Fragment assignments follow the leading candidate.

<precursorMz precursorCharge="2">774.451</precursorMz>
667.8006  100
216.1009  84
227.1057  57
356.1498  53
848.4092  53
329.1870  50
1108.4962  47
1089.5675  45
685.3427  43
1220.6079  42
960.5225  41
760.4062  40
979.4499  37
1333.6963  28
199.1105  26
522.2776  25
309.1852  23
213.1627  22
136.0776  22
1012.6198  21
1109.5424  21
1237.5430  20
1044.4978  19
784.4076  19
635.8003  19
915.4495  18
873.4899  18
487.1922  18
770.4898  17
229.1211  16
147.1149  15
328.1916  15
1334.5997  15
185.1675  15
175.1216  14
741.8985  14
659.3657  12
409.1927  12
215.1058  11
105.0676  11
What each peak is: 147.11 -> y1 +K; 770.49 -> y7; 1012.62 -> y9 +IE; 136.08 -> imm Y
Peptide: TAYTVIEPIKIDGK
Assignment confidence: toss-up
Runners-up: LSNAFVKANVRATR picked at isotope +1 (long shot)
The fragments do not clearly separate these candidates.

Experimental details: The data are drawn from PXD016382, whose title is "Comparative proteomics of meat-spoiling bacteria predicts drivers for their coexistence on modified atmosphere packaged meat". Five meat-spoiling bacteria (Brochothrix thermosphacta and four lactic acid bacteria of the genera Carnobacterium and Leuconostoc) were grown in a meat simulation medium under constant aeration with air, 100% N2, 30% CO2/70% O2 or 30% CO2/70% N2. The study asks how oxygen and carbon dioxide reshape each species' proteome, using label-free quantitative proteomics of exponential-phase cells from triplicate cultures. Sample conditions: material: bacterial cells; medium: meat simulation medium; time: exponential growth phase. Proteins were subjected to digestion with trypsin. Acquisition: HCD on Q Exactive HF-X.